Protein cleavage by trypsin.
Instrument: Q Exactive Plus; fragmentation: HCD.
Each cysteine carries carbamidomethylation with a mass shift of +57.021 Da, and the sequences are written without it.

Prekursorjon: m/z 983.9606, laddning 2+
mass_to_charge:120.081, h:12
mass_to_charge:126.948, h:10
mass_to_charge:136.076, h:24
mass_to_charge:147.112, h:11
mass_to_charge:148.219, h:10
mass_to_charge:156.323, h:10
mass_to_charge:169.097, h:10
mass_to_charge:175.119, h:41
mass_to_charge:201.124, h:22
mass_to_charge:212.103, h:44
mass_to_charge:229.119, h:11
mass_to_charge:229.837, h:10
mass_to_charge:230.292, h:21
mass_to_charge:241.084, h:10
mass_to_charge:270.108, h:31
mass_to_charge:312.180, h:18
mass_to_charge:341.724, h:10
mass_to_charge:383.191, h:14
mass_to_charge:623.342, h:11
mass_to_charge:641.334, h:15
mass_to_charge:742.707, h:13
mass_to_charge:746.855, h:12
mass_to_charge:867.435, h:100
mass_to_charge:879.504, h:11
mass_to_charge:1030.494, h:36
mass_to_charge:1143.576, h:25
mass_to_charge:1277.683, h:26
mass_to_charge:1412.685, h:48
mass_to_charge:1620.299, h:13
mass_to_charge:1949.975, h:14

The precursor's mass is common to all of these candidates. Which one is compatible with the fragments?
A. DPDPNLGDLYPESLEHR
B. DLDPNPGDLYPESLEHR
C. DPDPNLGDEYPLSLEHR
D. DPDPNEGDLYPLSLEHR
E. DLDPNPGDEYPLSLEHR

Option B, DLDPNPGDLYPESLEHR. Matched b and y ions stand at 6 for A, 8 for B, 4 for C, 3 for D and 6 for E.

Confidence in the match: 99%
Ions assigned:
immonium Y	136.076
y1	175.119
a2	201.124
internal-PN	212.103
b2	229.119
internal-PGD	270.108
y2	312.180
internal-PGDL	383.191
y5	641.334
y7	867.435
y8	1030.494
y9	1143.576
y12	1412.685